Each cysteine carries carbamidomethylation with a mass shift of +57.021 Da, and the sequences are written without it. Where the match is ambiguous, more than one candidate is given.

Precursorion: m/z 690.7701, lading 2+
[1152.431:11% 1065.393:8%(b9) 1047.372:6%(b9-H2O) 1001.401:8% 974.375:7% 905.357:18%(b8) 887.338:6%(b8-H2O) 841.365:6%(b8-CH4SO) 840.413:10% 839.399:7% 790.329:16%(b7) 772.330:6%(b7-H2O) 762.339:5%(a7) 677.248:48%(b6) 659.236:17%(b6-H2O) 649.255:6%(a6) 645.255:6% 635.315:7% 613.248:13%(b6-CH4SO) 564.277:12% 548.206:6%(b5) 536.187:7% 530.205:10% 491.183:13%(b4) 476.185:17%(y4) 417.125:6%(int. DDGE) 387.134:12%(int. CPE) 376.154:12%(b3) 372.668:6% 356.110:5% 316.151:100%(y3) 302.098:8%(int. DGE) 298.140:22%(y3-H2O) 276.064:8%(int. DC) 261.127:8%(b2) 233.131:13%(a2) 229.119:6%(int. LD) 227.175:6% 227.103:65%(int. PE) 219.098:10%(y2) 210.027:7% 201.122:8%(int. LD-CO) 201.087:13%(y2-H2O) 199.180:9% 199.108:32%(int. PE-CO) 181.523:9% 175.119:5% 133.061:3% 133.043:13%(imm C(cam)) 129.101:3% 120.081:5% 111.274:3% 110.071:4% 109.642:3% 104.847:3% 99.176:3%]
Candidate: M(ox)LDDGEIDCPEA [99%]
Mods: oxidation on M1
Formula: C54H85N13O25S2
Precursor error: +2.6 ppm
Bonds covered: 9 of 11
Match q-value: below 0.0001
Source protein: Ribosomal protein RPL12 (RPL12, A0A125YT49)
Position in protein: 154-165
Protein's organism: Toxoplasma gondii
Neutral mass: 1379.526 Da

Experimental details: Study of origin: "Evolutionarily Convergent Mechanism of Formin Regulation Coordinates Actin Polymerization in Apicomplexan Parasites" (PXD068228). Sample species: Toxoplasma gondii ME49. Recorded for this sample: strain: ME49; extract: in-gel tryptic digest. Digestion protease: trypsin. The mass spectrometer used for acquisition was Orbitrap Eclipse.